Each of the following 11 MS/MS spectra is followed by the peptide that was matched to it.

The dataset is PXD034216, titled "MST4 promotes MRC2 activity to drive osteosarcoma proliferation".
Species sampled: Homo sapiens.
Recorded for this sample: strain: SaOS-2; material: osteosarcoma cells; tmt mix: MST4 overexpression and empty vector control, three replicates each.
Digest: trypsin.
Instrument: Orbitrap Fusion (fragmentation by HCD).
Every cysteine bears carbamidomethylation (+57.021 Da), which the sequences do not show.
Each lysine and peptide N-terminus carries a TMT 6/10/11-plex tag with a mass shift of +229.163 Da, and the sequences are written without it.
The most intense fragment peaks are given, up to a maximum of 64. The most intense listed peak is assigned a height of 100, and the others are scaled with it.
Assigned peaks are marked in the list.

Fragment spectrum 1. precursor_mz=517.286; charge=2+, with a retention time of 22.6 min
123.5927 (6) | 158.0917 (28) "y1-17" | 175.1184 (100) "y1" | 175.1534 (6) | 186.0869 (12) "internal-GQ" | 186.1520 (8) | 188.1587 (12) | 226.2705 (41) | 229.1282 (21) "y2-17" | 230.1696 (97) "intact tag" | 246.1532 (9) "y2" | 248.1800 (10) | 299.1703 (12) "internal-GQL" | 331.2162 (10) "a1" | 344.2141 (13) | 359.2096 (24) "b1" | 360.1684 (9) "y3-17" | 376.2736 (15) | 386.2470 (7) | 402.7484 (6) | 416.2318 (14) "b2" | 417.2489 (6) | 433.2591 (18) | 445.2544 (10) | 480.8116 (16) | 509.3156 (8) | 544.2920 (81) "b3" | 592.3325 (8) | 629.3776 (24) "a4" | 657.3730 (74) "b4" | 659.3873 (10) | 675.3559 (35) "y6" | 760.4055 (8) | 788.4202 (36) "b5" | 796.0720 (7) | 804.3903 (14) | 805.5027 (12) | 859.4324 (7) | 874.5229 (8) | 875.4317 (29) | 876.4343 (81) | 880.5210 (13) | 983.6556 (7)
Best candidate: EGQLMAR (prob. 98%)

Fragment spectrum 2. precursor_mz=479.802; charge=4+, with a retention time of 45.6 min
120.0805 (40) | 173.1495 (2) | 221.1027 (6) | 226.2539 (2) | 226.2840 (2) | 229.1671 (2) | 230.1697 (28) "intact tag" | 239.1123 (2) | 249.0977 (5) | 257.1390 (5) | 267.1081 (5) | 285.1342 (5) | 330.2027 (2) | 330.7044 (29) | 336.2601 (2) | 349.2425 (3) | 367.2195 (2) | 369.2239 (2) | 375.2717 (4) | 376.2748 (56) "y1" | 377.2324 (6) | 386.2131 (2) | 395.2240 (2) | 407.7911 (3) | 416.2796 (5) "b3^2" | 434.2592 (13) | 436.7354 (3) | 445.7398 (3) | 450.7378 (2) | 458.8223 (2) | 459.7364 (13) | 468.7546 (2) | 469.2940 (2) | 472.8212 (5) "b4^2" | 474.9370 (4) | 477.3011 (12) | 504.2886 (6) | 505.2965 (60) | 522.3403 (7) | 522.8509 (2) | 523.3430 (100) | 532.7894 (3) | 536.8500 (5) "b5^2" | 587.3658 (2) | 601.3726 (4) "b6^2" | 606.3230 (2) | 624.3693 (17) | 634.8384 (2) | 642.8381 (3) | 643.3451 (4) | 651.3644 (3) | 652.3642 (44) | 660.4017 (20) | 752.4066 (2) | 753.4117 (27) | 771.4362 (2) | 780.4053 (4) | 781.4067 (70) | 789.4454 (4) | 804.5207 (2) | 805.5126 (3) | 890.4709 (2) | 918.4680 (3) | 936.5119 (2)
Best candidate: KLMLQEPLEK (prob. 90%)

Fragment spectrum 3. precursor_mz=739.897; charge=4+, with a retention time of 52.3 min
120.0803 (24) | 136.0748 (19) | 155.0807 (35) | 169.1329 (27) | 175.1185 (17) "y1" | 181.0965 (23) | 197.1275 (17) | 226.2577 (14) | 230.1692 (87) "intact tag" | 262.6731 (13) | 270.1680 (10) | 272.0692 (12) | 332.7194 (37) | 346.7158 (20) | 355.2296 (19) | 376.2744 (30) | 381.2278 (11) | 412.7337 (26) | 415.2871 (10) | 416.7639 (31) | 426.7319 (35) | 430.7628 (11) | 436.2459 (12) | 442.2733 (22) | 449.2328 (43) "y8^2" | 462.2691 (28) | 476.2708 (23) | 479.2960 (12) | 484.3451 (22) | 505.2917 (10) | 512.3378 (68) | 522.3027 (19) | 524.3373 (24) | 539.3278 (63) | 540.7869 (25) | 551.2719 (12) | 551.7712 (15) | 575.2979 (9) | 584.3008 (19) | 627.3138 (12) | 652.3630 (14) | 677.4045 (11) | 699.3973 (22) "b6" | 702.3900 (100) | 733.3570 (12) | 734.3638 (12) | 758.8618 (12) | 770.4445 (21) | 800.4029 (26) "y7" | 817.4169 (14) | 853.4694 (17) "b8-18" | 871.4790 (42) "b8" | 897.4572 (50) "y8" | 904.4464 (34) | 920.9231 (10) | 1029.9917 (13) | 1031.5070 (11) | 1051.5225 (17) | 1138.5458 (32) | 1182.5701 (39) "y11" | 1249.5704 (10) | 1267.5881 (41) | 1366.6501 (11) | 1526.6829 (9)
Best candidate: AVQGGGATPVVGAVQGPVPGMPPMTQAPR (prob. 90%)

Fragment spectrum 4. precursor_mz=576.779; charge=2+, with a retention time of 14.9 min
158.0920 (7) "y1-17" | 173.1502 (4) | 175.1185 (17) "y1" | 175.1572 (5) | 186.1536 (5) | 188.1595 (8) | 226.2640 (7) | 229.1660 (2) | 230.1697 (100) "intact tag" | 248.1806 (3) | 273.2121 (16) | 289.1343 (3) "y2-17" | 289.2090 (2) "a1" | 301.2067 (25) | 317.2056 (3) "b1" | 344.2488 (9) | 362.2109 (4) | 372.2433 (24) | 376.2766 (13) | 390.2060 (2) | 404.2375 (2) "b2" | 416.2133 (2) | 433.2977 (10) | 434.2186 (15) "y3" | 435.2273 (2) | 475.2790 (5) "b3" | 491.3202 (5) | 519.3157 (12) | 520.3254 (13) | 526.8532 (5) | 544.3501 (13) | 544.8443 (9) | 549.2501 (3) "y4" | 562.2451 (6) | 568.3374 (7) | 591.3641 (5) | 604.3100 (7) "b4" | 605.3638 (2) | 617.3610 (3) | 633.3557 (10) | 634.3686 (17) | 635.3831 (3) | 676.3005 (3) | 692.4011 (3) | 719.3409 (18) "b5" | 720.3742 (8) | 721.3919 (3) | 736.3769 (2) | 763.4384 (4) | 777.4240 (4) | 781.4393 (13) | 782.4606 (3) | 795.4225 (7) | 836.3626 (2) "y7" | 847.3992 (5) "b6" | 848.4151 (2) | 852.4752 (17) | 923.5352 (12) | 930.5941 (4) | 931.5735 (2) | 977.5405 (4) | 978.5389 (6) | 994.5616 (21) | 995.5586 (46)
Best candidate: SSAEDQMR (prob. 90%)

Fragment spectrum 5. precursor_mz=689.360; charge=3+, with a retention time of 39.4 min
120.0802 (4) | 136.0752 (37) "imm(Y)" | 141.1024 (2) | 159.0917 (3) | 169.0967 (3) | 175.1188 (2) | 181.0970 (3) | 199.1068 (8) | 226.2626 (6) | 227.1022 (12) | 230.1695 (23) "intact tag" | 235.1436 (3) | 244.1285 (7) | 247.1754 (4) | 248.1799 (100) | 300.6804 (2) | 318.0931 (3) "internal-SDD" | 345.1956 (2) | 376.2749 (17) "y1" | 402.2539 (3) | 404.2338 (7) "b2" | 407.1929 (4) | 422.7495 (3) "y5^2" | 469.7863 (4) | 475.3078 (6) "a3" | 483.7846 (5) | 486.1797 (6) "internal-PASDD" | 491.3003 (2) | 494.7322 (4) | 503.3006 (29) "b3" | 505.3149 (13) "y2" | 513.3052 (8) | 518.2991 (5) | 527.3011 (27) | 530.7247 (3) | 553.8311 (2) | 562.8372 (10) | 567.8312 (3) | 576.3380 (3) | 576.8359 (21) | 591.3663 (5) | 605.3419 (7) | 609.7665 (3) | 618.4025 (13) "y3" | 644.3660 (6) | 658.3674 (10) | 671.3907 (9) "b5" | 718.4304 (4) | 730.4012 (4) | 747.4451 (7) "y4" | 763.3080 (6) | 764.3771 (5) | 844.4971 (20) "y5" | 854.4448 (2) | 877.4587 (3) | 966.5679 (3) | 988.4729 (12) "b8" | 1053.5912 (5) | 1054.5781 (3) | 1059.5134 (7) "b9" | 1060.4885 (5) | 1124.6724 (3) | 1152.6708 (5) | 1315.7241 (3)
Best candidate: SSVPASDDAYPEIEK (prob. 99%)

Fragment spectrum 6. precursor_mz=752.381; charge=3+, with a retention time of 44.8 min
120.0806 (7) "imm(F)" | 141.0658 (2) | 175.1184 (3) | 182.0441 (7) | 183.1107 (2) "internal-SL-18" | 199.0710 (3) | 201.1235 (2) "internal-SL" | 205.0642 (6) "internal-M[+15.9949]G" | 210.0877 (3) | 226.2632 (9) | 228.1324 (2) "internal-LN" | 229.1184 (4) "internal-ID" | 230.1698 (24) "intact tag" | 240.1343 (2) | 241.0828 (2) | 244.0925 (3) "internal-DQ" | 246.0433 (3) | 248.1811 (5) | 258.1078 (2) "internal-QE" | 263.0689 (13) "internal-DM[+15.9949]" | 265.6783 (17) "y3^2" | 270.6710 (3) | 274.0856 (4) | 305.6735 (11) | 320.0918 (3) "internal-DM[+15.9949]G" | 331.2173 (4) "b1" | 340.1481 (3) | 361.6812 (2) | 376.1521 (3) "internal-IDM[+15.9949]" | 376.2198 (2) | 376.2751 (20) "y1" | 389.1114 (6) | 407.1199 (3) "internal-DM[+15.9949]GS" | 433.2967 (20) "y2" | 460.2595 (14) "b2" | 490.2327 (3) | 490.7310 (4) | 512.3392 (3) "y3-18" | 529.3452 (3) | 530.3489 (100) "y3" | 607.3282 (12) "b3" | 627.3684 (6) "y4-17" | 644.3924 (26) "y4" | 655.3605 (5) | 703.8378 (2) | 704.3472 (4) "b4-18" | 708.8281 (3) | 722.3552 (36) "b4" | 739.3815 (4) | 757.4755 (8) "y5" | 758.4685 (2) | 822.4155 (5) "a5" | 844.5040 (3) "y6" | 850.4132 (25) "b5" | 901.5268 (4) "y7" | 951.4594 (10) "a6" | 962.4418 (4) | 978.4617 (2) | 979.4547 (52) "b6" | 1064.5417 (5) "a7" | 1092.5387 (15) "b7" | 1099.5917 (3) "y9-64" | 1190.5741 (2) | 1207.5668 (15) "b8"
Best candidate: TEFDQEIDM[+15.9949]GSLNPGK (prob. 99%)

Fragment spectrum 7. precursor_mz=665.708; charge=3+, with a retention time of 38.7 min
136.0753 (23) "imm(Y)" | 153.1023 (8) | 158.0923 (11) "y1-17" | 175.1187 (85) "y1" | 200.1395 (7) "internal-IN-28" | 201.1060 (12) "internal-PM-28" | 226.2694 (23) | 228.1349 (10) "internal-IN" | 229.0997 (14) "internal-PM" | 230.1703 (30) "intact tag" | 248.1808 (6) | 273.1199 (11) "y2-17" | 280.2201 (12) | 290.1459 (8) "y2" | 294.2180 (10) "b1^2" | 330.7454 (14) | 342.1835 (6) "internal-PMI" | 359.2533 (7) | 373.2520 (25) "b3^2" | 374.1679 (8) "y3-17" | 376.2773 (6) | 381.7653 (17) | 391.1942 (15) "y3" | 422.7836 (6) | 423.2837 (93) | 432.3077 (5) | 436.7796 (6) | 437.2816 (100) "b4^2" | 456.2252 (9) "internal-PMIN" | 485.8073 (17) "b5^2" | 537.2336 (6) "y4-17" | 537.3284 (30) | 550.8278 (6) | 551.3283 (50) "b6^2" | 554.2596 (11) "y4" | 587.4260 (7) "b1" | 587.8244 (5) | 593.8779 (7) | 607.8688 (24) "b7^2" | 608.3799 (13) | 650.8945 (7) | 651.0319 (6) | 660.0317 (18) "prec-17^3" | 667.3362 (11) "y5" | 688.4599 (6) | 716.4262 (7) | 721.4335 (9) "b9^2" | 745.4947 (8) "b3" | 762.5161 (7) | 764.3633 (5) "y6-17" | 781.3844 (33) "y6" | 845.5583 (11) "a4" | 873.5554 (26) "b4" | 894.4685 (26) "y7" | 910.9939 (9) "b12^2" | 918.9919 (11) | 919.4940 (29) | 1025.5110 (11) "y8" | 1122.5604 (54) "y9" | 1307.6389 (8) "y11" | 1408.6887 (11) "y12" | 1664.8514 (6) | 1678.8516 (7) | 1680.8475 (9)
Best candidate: KTGQPMINLYTDR (prob. 99%)

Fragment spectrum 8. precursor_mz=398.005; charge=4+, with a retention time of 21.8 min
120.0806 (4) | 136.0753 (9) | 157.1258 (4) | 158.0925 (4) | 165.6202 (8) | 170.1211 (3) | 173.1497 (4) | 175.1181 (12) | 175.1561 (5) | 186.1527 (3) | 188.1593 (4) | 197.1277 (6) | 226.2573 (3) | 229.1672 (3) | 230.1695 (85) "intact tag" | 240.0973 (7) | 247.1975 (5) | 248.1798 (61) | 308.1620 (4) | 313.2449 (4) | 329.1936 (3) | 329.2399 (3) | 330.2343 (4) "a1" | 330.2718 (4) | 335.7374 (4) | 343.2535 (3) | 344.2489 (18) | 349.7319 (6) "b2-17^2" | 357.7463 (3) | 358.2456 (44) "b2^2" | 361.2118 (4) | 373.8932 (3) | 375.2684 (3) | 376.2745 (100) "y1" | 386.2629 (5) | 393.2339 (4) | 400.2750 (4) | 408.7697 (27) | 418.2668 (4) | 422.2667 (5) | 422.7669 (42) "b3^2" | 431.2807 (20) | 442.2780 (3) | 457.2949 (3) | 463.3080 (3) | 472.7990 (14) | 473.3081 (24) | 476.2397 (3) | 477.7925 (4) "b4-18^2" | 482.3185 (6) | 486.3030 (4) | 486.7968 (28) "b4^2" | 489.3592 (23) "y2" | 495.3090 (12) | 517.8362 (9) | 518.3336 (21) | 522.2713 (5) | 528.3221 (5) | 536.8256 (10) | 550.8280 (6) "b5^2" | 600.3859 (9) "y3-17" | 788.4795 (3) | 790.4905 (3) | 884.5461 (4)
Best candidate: QKEQQLK (prob. 95%)

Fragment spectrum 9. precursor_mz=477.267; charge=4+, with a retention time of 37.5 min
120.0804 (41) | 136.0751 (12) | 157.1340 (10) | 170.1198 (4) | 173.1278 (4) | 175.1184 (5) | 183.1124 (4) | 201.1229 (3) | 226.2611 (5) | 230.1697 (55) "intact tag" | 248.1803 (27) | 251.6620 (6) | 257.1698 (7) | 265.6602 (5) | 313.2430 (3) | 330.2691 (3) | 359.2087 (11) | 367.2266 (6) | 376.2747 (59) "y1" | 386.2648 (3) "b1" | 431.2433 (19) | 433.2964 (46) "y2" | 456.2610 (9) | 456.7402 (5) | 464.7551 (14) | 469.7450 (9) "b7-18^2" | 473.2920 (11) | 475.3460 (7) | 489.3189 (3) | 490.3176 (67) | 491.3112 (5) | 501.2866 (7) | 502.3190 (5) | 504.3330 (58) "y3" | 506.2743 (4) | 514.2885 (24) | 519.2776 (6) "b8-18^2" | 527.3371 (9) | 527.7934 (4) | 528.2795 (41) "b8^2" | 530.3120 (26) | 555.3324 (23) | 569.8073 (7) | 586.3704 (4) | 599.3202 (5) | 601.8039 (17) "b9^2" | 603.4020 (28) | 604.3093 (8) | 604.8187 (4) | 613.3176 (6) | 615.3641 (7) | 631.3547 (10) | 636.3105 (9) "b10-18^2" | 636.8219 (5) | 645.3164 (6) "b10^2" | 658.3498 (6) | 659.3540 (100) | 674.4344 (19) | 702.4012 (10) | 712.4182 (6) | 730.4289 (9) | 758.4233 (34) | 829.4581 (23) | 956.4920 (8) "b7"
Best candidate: RPGEEGTVM[+15.9949]SLAGK (prob. 99%)

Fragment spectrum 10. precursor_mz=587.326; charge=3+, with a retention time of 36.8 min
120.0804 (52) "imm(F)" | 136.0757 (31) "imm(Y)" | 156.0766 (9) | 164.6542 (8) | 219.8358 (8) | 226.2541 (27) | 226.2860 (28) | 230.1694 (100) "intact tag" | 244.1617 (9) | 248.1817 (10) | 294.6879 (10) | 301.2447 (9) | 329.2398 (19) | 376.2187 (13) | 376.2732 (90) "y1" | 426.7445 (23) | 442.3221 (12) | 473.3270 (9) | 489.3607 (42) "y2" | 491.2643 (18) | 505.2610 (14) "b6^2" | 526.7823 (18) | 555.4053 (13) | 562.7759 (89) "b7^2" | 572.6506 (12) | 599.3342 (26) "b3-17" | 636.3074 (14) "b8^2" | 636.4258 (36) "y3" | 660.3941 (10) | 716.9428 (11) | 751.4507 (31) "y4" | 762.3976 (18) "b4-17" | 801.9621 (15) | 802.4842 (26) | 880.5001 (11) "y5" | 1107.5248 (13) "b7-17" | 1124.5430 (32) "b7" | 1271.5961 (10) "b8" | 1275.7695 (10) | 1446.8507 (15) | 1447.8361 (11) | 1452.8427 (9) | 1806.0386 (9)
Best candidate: RETYTEDFIK (prob. 99%)

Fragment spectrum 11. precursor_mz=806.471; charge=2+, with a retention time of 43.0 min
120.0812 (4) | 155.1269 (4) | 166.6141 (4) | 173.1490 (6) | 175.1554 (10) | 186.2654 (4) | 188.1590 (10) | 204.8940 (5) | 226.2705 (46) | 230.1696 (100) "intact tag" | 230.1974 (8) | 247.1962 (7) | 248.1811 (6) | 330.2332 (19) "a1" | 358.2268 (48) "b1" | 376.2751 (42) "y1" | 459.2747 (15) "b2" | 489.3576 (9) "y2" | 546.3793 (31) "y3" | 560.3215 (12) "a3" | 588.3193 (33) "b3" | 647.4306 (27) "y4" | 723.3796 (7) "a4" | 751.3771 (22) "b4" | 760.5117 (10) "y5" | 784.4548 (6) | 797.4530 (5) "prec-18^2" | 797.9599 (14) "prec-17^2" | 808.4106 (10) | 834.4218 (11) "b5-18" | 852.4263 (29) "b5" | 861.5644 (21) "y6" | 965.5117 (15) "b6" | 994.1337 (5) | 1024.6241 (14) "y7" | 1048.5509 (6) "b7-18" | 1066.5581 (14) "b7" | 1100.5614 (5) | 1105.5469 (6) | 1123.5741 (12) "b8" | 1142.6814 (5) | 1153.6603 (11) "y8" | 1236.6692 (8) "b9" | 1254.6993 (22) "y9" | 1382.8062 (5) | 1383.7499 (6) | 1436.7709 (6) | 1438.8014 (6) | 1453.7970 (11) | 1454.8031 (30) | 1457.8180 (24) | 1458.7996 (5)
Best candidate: QTEYTLTGLK (prob. 99%)